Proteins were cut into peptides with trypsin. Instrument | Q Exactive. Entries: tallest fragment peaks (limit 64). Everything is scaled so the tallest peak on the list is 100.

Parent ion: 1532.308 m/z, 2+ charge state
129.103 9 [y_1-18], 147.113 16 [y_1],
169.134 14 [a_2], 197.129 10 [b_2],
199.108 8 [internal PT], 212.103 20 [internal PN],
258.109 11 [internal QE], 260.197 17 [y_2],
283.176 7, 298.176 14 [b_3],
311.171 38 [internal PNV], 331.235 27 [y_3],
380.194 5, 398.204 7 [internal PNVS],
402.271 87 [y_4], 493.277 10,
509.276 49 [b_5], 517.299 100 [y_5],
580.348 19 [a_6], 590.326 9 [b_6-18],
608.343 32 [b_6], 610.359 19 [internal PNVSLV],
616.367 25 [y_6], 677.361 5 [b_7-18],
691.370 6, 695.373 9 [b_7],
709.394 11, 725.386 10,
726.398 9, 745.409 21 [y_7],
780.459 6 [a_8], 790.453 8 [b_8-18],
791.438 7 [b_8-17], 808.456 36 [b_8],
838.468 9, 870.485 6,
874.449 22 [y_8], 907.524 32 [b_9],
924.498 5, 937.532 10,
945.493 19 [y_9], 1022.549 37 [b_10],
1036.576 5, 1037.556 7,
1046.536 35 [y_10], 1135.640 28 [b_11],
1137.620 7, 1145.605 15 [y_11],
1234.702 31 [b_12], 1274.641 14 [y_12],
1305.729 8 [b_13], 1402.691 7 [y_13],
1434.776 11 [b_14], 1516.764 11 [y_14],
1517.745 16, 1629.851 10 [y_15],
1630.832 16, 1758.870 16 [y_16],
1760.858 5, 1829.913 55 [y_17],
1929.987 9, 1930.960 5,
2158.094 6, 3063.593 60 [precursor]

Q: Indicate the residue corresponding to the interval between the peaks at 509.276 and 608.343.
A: Subtraction gives 99.067, which matches the residue mass of valine (V) (99.068).

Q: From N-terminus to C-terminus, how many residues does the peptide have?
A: The peptide has 29 residues.

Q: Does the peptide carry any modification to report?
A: Yes, it has deamidation on N25.

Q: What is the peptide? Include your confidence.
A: VPTPNVSLVDLVAELNQEVTAEEVN[Deamidated]AALK
Confidence in the match: 0.99

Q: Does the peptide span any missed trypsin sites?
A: No missed cleavages.

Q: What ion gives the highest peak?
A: Peak m/z 517.299 -> y_5: the last 5 residues (NAALK), charge 1+.

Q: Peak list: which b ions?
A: b2, b3, b5, b6, b7, b8, b9, b10, b11, b12, b13 and b14.